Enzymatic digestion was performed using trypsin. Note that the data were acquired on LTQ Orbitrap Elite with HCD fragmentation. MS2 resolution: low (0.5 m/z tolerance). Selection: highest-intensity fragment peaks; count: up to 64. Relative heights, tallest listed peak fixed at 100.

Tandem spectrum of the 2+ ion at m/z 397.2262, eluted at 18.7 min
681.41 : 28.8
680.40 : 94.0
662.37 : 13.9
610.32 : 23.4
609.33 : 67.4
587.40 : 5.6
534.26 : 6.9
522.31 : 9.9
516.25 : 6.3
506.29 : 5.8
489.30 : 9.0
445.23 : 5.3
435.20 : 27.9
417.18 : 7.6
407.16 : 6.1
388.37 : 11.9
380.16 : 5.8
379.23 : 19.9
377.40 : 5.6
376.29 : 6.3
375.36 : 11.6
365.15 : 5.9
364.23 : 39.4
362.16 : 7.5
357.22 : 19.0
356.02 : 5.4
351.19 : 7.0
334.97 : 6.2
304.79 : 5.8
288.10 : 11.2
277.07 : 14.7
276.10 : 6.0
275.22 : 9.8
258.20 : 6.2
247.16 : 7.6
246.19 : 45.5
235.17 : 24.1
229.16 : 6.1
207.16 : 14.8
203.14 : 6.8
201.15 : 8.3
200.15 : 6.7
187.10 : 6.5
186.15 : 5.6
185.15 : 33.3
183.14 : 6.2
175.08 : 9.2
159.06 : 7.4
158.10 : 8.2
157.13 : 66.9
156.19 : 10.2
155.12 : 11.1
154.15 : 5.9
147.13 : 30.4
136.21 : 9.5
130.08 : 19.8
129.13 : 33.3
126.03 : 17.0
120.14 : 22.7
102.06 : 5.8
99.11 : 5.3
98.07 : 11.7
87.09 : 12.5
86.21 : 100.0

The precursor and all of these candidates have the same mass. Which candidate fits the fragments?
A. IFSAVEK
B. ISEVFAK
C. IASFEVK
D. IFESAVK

Answer: C
Number of matched b and y ions: 4 for A, 4 for B, 8 for C and 3 for D.

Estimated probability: 0.99
Peaks accounted for:
147.13  y1
246.19  y2
375.36  y3
522.31  y4
609.33  y5
680.40  y6
185.15  b2
129.13  y1-H2O
229.16  y2-NH3
357.22  y3-H2O
662.37  y6-H2O
157.13  a2
388.37  prec-H2O++
120.14  imm(F)
610.32  y5 isotope
681.41  y6 isotope